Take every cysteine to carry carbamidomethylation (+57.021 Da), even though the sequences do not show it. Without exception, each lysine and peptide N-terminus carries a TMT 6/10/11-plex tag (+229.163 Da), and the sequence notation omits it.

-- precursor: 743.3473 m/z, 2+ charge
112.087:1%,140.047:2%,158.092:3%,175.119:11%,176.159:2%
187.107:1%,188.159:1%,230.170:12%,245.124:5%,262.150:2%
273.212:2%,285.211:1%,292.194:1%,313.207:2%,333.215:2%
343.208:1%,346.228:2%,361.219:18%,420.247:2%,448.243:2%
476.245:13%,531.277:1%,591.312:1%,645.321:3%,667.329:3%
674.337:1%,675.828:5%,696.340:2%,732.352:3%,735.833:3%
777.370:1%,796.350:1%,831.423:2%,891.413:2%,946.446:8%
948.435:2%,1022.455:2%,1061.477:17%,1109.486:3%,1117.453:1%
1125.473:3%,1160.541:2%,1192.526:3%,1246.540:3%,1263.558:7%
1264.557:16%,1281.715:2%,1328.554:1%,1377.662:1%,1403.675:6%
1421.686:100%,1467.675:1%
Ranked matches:
  M[+15.9949]SMNSVDDVSR - 98%
Theoretical neutral mass: 1484.6802 Da
Cleavages seen: 9 of 10
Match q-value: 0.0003
From protein: VWFA domain-containing protein (NEMVEDRAFT_v1g207953, A7S7E3)
Residues: 3061-3071
Interpreted peaks:
y1 175.119
y2 262.150
y3 361.219
y4 476.245
y7 777.370
y8 891.413
y9 1022.455
y10 1109.486
b5 796.350
b8 1125.473
y1-17 158.092
y2-17 245.124
y3-18 343.208
b3-64 531.277
b4-64 645.321
b5-64 732.352
b6-64 831.423
b7-64 946.446
b8-64 1061.477
b9-64 1160.541
imm R-17 112.087
tag ion 230.170

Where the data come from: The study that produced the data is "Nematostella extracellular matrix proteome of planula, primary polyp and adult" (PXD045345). The sample was obtained from Nematostella vectensis. Sample details: material: decellularized mesoglea (extracellular matrix). Digest: trypsin. Source instrument: Q Exactive.